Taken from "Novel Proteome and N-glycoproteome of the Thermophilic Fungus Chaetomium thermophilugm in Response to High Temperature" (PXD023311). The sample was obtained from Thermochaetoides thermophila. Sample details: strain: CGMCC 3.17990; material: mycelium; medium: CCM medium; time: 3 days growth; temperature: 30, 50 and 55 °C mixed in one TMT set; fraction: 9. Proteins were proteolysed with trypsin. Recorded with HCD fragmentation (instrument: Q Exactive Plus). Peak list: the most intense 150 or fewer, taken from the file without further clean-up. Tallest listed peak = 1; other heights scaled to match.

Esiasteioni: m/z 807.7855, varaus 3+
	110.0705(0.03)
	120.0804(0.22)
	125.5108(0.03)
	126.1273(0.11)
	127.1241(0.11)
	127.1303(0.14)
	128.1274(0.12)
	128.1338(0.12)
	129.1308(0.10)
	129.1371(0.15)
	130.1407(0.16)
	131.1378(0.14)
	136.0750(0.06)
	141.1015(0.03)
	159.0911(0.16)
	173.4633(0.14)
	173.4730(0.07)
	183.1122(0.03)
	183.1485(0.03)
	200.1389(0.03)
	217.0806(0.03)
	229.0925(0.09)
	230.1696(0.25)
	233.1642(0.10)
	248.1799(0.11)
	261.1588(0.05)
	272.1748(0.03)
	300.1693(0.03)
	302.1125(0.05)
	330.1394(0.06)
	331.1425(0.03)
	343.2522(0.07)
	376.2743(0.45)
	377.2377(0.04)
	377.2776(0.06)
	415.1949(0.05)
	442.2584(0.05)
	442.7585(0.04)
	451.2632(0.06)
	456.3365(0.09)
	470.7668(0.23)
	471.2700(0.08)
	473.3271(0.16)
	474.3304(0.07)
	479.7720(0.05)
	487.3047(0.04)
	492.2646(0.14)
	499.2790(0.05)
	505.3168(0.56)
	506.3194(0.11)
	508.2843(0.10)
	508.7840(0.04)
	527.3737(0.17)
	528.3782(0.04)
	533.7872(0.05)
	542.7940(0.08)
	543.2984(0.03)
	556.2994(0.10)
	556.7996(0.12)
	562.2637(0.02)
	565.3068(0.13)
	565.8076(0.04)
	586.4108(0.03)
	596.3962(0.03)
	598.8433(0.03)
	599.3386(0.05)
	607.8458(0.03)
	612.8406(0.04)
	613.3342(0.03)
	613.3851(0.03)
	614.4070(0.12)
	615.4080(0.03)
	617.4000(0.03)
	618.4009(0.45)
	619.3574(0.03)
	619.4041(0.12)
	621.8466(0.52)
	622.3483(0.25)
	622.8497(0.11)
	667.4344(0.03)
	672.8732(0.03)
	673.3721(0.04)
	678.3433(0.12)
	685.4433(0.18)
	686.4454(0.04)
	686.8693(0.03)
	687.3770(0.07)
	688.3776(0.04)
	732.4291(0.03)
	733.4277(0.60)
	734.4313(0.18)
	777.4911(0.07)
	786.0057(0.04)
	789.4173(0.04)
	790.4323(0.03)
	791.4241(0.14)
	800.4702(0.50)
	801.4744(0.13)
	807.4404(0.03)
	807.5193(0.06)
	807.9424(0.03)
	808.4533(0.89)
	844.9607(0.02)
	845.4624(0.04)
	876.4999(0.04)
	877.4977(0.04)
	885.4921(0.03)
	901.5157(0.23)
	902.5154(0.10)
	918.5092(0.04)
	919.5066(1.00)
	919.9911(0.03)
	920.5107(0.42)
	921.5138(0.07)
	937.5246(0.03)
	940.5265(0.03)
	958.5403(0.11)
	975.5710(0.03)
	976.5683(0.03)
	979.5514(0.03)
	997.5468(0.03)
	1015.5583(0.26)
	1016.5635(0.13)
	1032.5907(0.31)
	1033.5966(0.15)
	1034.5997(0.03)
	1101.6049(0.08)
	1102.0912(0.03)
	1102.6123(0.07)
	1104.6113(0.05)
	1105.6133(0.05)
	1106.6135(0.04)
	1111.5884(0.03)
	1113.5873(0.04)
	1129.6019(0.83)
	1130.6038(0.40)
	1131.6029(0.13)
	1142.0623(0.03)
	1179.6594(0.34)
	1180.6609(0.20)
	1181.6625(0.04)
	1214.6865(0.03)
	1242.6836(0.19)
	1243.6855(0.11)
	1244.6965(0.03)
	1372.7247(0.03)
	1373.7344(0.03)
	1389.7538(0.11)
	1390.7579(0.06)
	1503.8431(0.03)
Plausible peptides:
1. (tmt)-ILASADTGGNIFIWDIEK(tmt) - 99%
Mods: a TMT 6/10/11-plex tag on the N-terminus and a TMT 6/10/11-plex tag on K18
Theoretical neutral mass: 2420.3357 Da
Precursor mass error: -0.4 ppm
Intensity explained: 69%
Bond coverage: 17 of 17
Taxon: Chaetomium thermophilum
Neutral mass: 2420.335 Da
Residues whose order the peaks leave open: none
Fragment matches: 919.5066 (y5); 1129.6019 (b10); 733.4277 (y4); 505.3168 (y2); 800.4702 (b6); 376.2743 (y1); 618.4009 (y3); 920.5107 (y5 13C); 1130.6038 (b10 13C); 1179.6594 (y7); 1032.5907 (y6); 1015.5583 (b9); 230.1696 (whole tag); 901.5157 (b7); 120.0804 (F immonium); 1180.6609 (y7 13C); 1242.6836 (b11); 734.4313 (y4 13C); 685.4433 (b5); 527.3737 (b3); 130.1407 (reporter ion); 159.0911 (W immonium); 1033.5966 (y6 13C); 129.1371 (reporter ion); 131.1378 (reporter ion); 127.1303 (reporter ion); 801.4744 (b6 13C); 1131.6029 (b10 13C2); 1016.5635 (b9 13C); 128.1274 (reporter ion); 614.4070 (b4); 128.1338 (reporter ion); 619.4041 (y3 13C); 127.1241 (reporter ion); 126.1273 (reporter ion); 506.3194 (y2 13C); 958.5403 (b8); 1389.7538 (b12); 1243.6855 (b11 13C); 508.2843 (y6-NH3^2); 902.5154 (b7 13C); 233.1642 (internal IF-CO); 129.1308 (reporter ion); 456.3365 (b2); 229.0925 (internal GGN); 1101.6049 (a10); 921.5138 (y5 13C2); 343.2522 (b1); 1102.6123 (a10 13C); 377.2776 (y1 13C); 330.1394 (internal TGGN); 1390.7579 (b12 13C); 261.1588 (internal IF); 415.1949 (internal IWD); 302.1125 (internal WD); 508.7840 (y6-NH3^2 13C); 1181.6625 (y7 13C2); 487.3047 (y2-H2O); 686.4454 (b5 13C); 528.3782 (b3 13C); 596.3962 (b4-H2O); 1034.5997 (y6 13C2); 1244.6965 (b11 13C2); 667.4344 (b5-H2O); 1373.7344 (b12-NH3 13C); 940.5265 (b8-H2O); 272.1748 (internal IW-CO); 217.0806 (internal DT); 300.1693 (internal IW); 997.5468 (b9-H2O); 586.4108 (a4); 615.4080 (b4 13C); 1372.7247 (b12-NH3); 1111.5884 (b10-H2O); 1214.6865 (a11); 331.1425 (internal TGGN 13C); 562.2637 (internal FIWD)